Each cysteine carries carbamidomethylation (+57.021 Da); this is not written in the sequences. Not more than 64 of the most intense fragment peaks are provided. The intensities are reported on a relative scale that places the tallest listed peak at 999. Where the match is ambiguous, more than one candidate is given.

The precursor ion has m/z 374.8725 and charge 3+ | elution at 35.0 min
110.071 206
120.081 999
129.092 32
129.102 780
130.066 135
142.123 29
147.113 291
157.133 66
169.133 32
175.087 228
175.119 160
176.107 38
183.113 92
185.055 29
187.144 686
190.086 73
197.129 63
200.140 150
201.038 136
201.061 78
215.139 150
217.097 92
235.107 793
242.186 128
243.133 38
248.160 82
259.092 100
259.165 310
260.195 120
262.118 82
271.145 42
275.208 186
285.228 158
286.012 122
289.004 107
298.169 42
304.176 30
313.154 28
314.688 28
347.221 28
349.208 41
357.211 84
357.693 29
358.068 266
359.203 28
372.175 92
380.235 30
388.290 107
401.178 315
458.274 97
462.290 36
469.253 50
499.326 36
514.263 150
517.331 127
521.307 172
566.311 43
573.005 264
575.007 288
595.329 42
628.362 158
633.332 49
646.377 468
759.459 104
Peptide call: DFTLEELKK
Estimated confidence: 0.99
Mods: none | Theoretical neutral mass: 1121.5968 Da | Precursor mass error: -1.0 ppm | Explained intensity: 42% | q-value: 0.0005 | Source protein: Membrane-associated progesterone receptor component 1 (413164, A0A7M7R8M4) | Species: Apis mellifera
Ions assigned: 120.081 imm F | 129.102 y1-H2O+ | 147.113 y1+ | 235.107 a2+ | 275.208 y2+ | 314.688 y5-H2O++ | 372.175 int LEE | 380.235 y6++ | 388.290 y3+ | 499.326 y4-H2O+ | 517.331 y4+ | 628.362 y5-H2O+ | 646.377 y5+ | 759.459 y6+

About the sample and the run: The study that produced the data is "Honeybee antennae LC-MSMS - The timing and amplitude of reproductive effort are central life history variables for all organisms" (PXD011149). Sample source (organism): Apis mellifera. The peptides come from proteins digested with trypsin. Spectra from Q Exactive.